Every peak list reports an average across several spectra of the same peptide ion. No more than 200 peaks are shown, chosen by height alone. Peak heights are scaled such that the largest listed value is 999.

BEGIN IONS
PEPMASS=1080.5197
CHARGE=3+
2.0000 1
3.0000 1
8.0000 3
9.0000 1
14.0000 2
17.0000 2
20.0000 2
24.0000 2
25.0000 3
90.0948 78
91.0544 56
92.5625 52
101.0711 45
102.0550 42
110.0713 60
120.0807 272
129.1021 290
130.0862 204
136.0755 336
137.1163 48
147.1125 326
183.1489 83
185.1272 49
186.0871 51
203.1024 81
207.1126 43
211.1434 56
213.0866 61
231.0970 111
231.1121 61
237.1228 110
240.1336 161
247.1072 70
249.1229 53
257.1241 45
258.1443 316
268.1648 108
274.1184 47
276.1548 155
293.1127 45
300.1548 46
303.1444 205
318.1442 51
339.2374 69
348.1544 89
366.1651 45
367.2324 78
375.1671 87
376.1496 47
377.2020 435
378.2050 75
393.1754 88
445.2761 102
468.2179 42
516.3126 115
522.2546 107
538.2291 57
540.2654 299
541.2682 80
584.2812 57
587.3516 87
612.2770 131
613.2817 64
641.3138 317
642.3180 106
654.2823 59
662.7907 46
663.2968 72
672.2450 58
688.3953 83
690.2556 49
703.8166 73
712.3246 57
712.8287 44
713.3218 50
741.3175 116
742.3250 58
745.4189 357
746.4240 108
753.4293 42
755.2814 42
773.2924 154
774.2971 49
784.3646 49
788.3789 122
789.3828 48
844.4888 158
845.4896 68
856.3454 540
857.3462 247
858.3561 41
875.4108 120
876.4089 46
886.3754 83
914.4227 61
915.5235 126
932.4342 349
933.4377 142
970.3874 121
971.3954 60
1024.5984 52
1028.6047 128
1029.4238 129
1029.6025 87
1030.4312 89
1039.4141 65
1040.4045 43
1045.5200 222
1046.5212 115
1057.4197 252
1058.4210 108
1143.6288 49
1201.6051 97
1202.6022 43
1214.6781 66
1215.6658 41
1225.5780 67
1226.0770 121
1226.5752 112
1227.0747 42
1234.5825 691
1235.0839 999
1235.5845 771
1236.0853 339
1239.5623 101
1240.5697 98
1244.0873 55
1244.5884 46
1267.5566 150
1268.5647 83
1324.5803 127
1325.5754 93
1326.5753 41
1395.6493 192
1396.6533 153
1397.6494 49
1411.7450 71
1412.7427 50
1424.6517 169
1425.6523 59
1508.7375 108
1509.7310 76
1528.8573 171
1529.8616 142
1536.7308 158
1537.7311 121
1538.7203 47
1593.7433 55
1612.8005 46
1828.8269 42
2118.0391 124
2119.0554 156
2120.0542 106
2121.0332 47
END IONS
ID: M[Oxidation]GGFNLK[Label:13C(6)15N(2)]YRYEEDNSPLGVIGSFTYTEK
Certainty: 0.90
Runners-up: none found
Modified residues: oxidation on M1 and a heavy SILAC label on K7 | Chemical formula: C139[13C]6H215N33[15N]2O47S | Monoisotopic mass: 3238.5372 Da | Matched intensity: 48% | From protein: Outer membrane protein X (ompX, P0A917) | Position in protein: 44-71 | Residues whose order the peaks leave open: M1-K7, Y8-S15, P16-L17, G18-V19
Ions assigned: 147.1125 y1 +K, 276.1548 y2 +E, 377.2020 y3 +T, 540.2654 y4 +Y, 641.3138 y5 +T, 788.3789 y6 +F, 875.4108 y7 +S, 932.4342 y8 +G, 1045.5200 y9 +I, 1201.6051 y11 +GV, 1411.7450 y13 +PL, 1234.5825 y21^2, 129.1021 y1-H2O, 130.0862 y1-NH3, 258.1443 y2-H2O, 522.2546 y4-H2O, 914.4227 y8-H2O, 1225.5780 y21-H2O^2, 1226.0770 y21-NH3^2, 268.1648 PLG internal, 348.1544 TYT-H2O internal, 366.1651 TYT internal, 367.2324 PLGV internal, 393.1754 GSFT internal, 612.2770 YRYE internal, 102.0550 imm(E), 120.0807 imm(F), 136.0755 imm(Y), 378.2050 y3 13C, 541.2682 y4 13C, 613.2817 YRYE internal 13C, 642.3180 y5 13C, 789.3828 y6 13C, 876.4089 y7 13C, 933.4377 y8 13C, 1046.5212 y9 13C, 1202.6022 y11 13C, 1226.5752 y21-NH3^2 13C, 1227.0747 y21-NH3^2 13C2, 1235.0839 y21^2 13C, 1235.5845 y21^2 13C2, 1236.0853 y21^2 13C3, 1412.7427 y13 13C

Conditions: The sample analysed here came from Escherichia coli. Fragmentation = HCD.